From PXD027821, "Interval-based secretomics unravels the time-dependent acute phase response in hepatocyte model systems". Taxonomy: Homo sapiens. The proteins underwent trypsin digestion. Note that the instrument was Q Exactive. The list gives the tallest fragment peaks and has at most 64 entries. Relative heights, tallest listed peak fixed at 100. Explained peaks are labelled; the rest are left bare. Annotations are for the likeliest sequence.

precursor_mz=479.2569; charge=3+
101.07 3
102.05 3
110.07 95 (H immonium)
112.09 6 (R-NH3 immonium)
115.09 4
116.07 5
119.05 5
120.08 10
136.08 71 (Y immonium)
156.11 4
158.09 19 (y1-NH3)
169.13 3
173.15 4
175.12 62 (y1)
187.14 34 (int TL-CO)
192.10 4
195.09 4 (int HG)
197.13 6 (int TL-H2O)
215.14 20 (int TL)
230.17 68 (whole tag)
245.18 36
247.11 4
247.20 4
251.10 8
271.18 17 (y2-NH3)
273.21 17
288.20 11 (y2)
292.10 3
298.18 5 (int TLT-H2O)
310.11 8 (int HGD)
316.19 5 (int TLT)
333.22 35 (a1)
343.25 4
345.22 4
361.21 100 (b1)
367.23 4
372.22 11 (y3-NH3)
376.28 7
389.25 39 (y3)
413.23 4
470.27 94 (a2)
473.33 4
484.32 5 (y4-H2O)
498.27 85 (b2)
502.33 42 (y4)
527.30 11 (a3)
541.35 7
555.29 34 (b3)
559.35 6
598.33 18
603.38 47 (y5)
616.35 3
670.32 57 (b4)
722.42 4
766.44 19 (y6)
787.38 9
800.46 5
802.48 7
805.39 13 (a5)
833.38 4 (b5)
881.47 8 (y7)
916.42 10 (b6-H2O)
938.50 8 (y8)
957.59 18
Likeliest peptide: (tmt)-MHGDYTLTLR
Confidence: 99%
Calculated monoisotopic mass: 1434.7492 Da
Precursor mass error: -0.2 ppm
Share of listed intensity explained: 83%
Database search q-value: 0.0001
From protein: Phosphatidylinositol 3-kinase regulatory subunit alpha (PIK3R1, P27986)
Location: 364-373
Protein's organism: Homo sapiens
Observed mass: 1434.749 Da